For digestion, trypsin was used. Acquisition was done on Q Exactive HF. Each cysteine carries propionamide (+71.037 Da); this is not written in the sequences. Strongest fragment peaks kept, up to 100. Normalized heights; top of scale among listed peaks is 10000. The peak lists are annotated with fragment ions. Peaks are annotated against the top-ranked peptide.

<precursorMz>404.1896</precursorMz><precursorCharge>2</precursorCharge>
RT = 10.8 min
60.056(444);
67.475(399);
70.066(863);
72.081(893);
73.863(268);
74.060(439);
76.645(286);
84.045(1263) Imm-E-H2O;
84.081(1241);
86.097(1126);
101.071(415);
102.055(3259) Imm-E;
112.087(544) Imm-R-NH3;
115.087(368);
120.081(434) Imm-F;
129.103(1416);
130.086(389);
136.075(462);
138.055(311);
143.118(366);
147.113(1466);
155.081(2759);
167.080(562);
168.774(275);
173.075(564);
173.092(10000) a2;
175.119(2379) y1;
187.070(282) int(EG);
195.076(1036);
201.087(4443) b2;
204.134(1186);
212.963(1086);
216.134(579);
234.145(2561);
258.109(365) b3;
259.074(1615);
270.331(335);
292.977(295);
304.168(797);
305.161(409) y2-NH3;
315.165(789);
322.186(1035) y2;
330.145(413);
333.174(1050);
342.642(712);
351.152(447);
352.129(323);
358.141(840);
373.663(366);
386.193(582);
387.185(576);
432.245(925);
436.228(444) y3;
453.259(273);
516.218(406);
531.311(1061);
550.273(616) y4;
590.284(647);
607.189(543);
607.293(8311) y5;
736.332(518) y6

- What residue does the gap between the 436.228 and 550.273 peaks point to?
  The residue mass of asparagine (N) is 114.043, which matches the gap of 114.045.

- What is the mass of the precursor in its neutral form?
  Taking the proton mass 1.00728 off the m/z and then multiplying by 2 gives 806.365 Da.

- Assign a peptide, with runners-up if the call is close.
  AEGNNFR (high)